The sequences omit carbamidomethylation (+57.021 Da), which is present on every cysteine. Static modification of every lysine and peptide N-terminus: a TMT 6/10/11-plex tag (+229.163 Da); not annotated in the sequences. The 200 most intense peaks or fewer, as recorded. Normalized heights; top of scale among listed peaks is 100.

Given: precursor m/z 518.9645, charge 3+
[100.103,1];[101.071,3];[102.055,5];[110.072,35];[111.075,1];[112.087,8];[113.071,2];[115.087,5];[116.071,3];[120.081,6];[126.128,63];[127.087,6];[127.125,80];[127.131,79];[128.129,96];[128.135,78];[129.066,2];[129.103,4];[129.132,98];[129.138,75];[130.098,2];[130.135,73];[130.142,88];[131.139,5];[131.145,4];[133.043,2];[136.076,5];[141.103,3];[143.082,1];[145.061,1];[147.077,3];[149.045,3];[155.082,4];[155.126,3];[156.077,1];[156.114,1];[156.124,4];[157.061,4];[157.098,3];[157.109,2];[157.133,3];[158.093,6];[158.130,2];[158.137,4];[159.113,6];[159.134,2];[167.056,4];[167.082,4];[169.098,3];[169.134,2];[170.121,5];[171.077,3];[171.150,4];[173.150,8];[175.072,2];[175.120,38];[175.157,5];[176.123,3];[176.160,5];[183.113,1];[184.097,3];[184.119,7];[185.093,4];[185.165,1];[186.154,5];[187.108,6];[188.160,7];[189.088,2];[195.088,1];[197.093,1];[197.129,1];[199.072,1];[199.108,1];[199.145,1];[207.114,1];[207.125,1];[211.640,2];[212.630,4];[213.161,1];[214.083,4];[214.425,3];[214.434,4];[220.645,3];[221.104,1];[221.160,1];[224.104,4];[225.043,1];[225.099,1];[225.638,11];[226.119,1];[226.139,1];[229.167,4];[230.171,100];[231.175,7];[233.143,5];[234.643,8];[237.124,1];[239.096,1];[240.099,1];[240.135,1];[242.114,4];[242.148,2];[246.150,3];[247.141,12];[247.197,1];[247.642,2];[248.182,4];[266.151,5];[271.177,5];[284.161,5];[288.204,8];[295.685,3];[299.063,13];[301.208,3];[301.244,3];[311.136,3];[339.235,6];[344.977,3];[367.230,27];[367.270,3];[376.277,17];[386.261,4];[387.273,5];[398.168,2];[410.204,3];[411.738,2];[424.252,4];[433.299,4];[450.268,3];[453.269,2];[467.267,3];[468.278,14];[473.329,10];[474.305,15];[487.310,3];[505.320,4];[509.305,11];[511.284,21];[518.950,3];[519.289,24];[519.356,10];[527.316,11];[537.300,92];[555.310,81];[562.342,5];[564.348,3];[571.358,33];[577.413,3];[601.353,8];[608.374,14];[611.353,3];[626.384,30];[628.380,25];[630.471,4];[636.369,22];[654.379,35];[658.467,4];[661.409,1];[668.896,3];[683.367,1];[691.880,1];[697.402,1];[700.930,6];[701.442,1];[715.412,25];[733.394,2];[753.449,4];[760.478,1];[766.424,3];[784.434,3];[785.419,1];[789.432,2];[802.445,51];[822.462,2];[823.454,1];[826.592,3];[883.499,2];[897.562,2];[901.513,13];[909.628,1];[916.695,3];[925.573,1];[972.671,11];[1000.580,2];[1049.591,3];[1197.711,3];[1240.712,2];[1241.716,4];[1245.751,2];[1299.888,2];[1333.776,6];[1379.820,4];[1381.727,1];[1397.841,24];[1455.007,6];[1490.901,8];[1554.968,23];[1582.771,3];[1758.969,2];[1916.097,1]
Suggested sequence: HTSVVSSGPSVLR
Match probability: 99%
Modifications: only the fixed ones
Intensity explained: 75%
Bonds covered: 12 of 12
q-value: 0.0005
Protein match: Nuclear receptor corepressor 1 (NCOR1, O75376)
Position in protein: 1448-1460
Protein's organism: Homo sapiens
What each peak is: 175.120 y1, 288.204 y2, 387.273 y3, 474.305 y4, 571.358 y5, 628.380 y6, 715.412 y7, 802.445 y8, 901.513 y9, 1000.580 y10, 367.230 b1, 184.119 b1^2, 468.278 b2, 234.643 b2^2, 555.310 b3, 654.379 b4, 753.449 b5, 157.109 y1-H2O, 158.093 y1-NH3, 271.177 y2-NH3, 611.353 y6-NH3, 697.402 y7-H2O, 784.434 y8-H2O, 785.419 y8-NH3, 883.499 y9-H2O, 450.268 b2-H2O, 225.638 b2-H2O^2, 537.300 b3-H2O, 636.369 b4-H2O, 822.462 b6-H2O, 411.738 b6-H2O^2, 339.235 a1, 527.316 a3, 626.384 a4, 127.087 int. GP-CO, 145.061 int. SG, 147.077 int. SS-CO, 155.082 int. GP, 157.061 int. SS-H2O, 157.098 int. PS-CO, 159.113 int. SV-CO, 167.082 int. PS-H2O, 169.098 int. SV-H2O, 171.077 int. TS-H2O, 171.150 int. VV-CO, 175.072 int. SS, 185.093 int. PS, 185.165 int. VL-CO, 187.108 int. SV, 189.088 int. TS, 199.145 int. VV, 213.161 int. VL, 224.104 int. SGP-H2O, 242.114 int. SGP, 266.151 int. PSV-H2O, 284.161 int. PSV, 110.072 imm. H, 112.087 imm. R-NH3, 230.171 intact tag, 126.128 reporter, 127.125 reporter, 127.131 reporter, 128.129 reporter, 128.135 reporter, 129.132 reporter, 129.138 reporter, 130.135 reporter, 130.142 reporter, 131.139 reporter, 131.145 reporter, 111.075 imm. H M+1, 176.123 y1 M+1, 226.139 b2-H2O^2 M+1, 231.175 intact tag M+1

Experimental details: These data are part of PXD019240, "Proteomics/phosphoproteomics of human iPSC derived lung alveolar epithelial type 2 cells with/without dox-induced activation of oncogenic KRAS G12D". This one is from Homo sapiens. Conditions of this sample: strain: iPSC line with NKX2-1 GFP and SFTPC tdTomato reporters; material: iPSC-derived alveolar epithelial type 2 cells; genotype: doxycycline-inducible KRAS G12D in AAVS1; extract: whole proteome; tmt mix: doxycycline vs vehicle. The sample was digested using trypsin. Source instrument: Q Exactive HF-X. Note that fragments of known charge are reported as if singly charged.